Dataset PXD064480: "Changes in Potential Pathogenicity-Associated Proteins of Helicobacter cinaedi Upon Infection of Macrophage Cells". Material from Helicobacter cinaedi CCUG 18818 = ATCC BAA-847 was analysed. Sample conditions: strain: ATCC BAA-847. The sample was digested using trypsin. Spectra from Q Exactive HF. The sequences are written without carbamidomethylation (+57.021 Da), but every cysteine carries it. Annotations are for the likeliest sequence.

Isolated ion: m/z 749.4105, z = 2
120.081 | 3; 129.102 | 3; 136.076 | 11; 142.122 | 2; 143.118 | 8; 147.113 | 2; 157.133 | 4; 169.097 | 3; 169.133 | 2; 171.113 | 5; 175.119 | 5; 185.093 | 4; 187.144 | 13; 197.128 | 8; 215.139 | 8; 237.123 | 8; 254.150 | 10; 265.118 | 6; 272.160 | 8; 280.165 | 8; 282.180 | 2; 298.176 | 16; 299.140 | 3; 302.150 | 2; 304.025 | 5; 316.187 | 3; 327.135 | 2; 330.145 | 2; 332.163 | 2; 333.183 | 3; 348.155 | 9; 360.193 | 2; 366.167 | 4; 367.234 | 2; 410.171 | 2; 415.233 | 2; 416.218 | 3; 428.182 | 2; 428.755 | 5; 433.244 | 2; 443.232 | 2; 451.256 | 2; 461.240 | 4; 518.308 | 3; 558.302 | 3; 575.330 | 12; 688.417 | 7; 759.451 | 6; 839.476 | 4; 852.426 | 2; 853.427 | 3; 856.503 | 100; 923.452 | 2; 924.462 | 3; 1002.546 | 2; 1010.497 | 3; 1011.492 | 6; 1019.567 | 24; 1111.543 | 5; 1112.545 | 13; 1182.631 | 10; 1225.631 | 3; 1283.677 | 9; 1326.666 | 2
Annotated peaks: 175.119 y1 +R; 518.308 y4 +PFV; 575.330 y5 +G; 688.417 y6 +L; 759.451 y7 +A; 856.503 y8 +P; 428.755 y8²⁺; 1019.567 y9 +Y; 1182.631 y10 +Y; 1283.677 y11 +T; 215.139 b2 +IT; 316.187 b3 +T; 558.302 y5-NH3; 839.476 y8-NH3; 1002.546 y9-NH3; 197.128 b2-H2O; 298.176 b3-H2O; 461.240 b4-H2O; 187.144 a2; 143.118 int(LG-CO); 169.097 int(PA); 171.113 int(LG); 237.123 int(TY-CO); 265.118 int(TY); 282.180 int(PAL); 299.140 int(YY-CO); 302.150 int(GPF); 327.135 int(YY); 332.163 int(YPA); 348.155 int(TTY-H2O); 366.167 int(TTY); 410.171 int(TYY-H2O); 415.233 int(LGPF); 428.182 int(TYY); 120.081 immonium F; 136.076 immonium Y
Best hit: ITTYYPALGPFVR
Confidence: secure, 99%
Other possibilities: none in contention
Elemental formula: C73H108N16O18
Explained intensity: 74%
Backbone bonds with an ion: 9 of 12
Precursor neutral mass: 1496.806 Da
Residues whose order the peaks leave open: I1-T2, P10-V12